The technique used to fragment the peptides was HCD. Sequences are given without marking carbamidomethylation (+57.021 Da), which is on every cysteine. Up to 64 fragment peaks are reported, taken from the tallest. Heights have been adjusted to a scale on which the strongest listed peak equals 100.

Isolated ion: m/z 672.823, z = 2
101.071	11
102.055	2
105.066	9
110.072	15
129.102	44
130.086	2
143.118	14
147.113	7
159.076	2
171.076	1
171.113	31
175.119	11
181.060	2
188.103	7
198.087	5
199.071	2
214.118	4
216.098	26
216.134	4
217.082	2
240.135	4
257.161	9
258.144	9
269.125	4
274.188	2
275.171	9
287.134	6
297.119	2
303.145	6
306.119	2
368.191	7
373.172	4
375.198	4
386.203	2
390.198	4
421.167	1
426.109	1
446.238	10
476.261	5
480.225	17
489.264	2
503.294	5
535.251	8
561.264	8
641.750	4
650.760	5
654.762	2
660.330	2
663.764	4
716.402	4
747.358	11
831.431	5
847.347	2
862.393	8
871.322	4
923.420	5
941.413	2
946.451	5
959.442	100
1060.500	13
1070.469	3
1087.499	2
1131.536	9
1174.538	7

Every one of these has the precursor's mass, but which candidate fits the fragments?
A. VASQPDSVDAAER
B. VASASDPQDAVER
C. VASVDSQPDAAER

Candidate A. Matched b and y ions per candidate: 14 for A, 5 for B and 8 for C.

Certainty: 0.99
Matched peaks:
* 101.07 = imm(Q)
* 102.06 = imm(E)
* 143.12 = a2
* 159.08 = int. AS
* 171.11 = b2
* 175.12 = y1
* 188.10 = int. SQ-CO
* 198.09 = int. SQ-H2O
* 216.10 = int. SQ
* 240.14 = b3-H2O
* 258.14 = b3
* 287.13 = y2-NH3
* 368.19 = b4-H2O
* 373.17 = int. SVDA
* 375.20 = y3
* 386.20 = b4
* 446.24 = y4
* 480.23 = y9(2+)
* 535.25 = y10-H2O(2+)
* 561.26 = y5
* 660.33 = y6
* 747.36 = y7
* 862.39 = y8
* 959.44 = y9
* 1070.47 = y10-NH3
* 1087.50 = y10
* 1174.54 = y11